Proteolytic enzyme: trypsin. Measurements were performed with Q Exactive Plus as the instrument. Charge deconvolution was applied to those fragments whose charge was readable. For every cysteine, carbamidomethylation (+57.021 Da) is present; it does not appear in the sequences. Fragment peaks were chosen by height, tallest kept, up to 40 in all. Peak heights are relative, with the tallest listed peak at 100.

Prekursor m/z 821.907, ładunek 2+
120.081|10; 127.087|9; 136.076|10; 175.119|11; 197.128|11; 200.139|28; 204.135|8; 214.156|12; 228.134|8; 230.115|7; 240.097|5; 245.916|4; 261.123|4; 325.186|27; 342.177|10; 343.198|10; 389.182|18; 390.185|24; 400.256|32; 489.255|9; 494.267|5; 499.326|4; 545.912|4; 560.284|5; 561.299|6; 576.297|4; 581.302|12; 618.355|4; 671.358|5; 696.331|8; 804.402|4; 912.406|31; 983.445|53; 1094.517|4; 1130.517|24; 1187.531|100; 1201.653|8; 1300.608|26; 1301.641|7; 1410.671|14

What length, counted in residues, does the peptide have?
It has 15 residues.

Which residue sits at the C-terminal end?
The residue is arginine (R).

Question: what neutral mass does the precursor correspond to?
By the relation M = (m/z − 1.00728) × 2, M is 1641.799 Da.

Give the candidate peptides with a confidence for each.
1) LTQLGFASEDSGVYR 0.99

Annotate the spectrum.
120.081 immonium F | 136.076 immonium Y | 175.119 y1 | 197.128 b2-H2O | 230.115 int TQ | 325.186 b3-H2O | 343.198 b3 | 494.267 y4 | 581.302 y5 | 696.331 y6 | 912.406 y8 | 983.445 y9 | 1130.517 y10 | 1187.531 y11 | 1300.608 y12 | 1410.671 y13-H2O